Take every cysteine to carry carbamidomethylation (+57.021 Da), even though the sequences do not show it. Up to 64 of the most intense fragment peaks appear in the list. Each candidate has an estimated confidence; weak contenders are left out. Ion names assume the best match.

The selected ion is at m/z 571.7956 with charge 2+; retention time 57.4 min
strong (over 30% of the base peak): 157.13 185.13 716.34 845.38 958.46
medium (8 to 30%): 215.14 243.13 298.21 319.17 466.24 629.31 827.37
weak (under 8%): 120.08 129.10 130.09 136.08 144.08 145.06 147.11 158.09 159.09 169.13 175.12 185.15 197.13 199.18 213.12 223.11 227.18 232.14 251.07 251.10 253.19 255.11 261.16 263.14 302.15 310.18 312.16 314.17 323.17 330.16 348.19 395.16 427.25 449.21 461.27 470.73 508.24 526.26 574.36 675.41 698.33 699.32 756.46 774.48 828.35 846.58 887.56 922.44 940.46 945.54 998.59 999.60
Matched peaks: 120.08 (Imm-F); 136.08 (Imm-Y); 145.06 (SG internal); 157.13 (a2); 158.09 (y1-NH3); 175.12 (y1); 185.13 (b2); 199.18 (IL-CO internal); 215.14 (LE-CO internal); 223.11 (SY-CO internal); 227.18 (IL internal); 232.14 (y2); 243.13 (LE internal); 251.10 (SY internal); 298.21 (b3); 302.15 (y3-NH3); 312.16 (LES-H2O internal); 319.17 (y3); 330.16 (LES internal); 427.25 (b4); 449.21 (y4-NH3); 466.24 (y4); 470.73 (y8-H2O++); 629.31 (y5); 698.33 (y6-H2O); 716.34 (y6); 827.37 (y7-H2O); 828.35 (y7-NH3); 845.38 (y7); 940.46 (y8-H2O); 958.46 (y8)
Candidate sequences:
1) AILESYFSGR, probability 99%
Modified residues: none; Theoretical neutral mass: 1141.5768 Da; Precursor mass error: -0.1 ppm; Matched intensity: 87%; Bonds covered: 8 of 9; Measured neutral mass: 1141.577 Da

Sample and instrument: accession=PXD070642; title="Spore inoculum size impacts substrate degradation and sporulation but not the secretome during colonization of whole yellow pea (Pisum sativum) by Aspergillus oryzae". The study covers Lathyrus oleraceus and Aspergillus oryzae RIB40. Conditions of this sample: material: aqueous extract of colonized pea; time: 7 days; medium: whole yellow pea (solid-state fermentation). The enzyme used for digestion was trypsin. For these measurements the instrument was Orbitrap Exploris 480.